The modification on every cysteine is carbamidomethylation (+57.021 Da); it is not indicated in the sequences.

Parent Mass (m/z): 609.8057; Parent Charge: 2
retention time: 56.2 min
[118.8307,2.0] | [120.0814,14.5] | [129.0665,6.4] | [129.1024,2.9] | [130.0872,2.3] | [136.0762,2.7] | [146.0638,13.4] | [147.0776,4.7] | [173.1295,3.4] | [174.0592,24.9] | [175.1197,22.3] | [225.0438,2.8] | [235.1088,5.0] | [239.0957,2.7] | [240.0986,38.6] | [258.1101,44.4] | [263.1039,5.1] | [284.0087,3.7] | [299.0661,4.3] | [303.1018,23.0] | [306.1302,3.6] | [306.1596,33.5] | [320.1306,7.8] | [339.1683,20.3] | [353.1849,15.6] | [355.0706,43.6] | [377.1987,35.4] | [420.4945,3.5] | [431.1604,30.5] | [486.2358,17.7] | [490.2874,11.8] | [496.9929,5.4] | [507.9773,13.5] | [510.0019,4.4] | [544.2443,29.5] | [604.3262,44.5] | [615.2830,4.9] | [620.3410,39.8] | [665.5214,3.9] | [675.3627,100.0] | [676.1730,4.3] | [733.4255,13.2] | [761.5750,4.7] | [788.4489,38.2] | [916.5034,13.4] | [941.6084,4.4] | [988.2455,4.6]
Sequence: (ac)-MEQLANLAMR (toss-up, 50%); or (ac)-MEQLANIAMR (toss-up, 50%)
Mass alone cannot separate the I and L versions.
Precursor neutral mass: 1217.597 Da
Interpreted peaks, assuming the first:
- 146.0638: a1
- 174.0592: b1
- 175.1197: y1
- 240.0986: internal-EQ-H2O
- 258.1101: internal-EQ
- 303.1018: b2
- 306.1596: y2
- 377.1987: y3
- 431.1604: b3
- 490.2874: y4
- 544.2443: b4
- 604.3262: y5
- 615.2830: b5
- 675.3627: y6
- 788.4489: y7
- 916.5034: y8

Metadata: The sample was sourced from Homo sapiens. The method of fragmentation was HCD.